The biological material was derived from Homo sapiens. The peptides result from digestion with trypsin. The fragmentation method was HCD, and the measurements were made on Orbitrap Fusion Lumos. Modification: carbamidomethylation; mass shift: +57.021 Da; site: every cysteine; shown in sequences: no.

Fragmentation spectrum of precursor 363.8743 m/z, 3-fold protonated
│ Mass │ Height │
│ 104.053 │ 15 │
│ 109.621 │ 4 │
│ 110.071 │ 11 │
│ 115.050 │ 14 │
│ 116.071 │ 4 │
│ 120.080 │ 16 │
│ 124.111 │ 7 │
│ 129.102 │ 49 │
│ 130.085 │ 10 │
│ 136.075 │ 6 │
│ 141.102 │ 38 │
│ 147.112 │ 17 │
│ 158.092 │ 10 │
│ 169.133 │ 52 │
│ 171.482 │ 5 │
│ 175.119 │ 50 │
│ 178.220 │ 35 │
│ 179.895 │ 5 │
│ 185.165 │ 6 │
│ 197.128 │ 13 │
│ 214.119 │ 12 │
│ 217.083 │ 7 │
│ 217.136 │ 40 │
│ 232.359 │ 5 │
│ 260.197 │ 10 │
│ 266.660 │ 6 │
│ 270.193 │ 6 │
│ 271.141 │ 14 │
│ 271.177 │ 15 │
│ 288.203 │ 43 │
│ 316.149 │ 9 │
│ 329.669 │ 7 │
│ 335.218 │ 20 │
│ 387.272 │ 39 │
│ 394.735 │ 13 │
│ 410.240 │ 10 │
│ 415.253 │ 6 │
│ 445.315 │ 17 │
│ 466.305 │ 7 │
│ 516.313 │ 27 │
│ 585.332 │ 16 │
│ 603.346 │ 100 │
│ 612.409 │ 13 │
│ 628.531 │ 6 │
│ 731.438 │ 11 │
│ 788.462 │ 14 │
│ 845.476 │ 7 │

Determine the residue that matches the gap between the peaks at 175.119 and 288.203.
Taking the difference yields 113.084, in agreement with leucine or isoleucine (L/I), residue mass 113.084.

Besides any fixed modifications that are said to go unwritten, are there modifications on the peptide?
Yep: a diglycine remnant of ubiquitin on K3.

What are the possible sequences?
IMK(gg)SEVLR
Confidence: high, 99%

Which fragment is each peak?
  104.05 imm(M)
  158.09 y1-NH3+
  175.12 y1+
  217.08 internal SE
  217.14 a2+
  270.19 y2-H2O+
  271.18 y2-NH3+
  288.20 y2+
  316.15 internal SEV
  387.27 y3+
  516.31 y4+
  585.33 y5-H2O+
  603.35 y5+
  845.48 y6+

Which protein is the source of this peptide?
26S proteasome regulatory subunit 6A (PSMC3, P17980), residues 54 to 61.

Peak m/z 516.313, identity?
m/z: 516.313 | Ion: y4+ | Description: the last 4 residues (EVLR), charge 1+

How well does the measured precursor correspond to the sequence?
The calculated m/z comes out at 363.8743, for an error of -0.1 ppm.

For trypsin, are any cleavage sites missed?
No, none.